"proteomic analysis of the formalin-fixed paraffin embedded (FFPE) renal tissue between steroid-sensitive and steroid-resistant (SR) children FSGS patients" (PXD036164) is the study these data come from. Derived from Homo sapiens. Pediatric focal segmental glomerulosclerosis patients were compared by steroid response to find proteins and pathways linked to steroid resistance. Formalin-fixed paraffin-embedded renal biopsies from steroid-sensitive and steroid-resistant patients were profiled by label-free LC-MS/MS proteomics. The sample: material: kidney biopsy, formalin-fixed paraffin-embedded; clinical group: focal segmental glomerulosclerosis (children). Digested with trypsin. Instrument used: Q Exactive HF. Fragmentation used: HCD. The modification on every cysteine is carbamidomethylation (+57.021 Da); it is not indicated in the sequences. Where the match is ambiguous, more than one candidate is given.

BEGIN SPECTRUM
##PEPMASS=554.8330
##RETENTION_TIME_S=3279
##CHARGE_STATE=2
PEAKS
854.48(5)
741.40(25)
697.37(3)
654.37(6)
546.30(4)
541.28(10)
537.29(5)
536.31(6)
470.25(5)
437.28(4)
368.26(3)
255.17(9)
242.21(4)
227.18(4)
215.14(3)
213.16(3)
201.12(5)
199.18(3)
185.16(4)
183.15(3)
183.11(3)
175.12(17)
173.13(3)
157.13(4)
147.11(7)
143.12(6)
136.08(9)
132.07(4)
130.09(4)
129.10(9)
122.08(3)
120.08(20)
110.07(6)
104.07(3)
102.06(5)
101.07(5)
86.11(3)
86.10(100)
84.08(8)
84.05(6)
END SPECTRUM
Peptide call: [Formyl]-ILISLATGHR
Estimated confidence: good, 85%
Next best: other (speculative, 15%)
Monoisotopic mass: 1107.6400 Da | From protein: Annexin A6 (ANXA6, P08133) | Position in protein: 500-509
Annotation: imm(L/I) 86.10, imm(H) 110.07, internal IS-28 173.13, y1 175.12, internal IS-18 183.11, internal IS 201.12, a2 227.18, b2 255.17, b3 368.26, b4-18 437.28, y4 470.25, y5 541.28, y6 654.37, y7 741.40, y8 854.48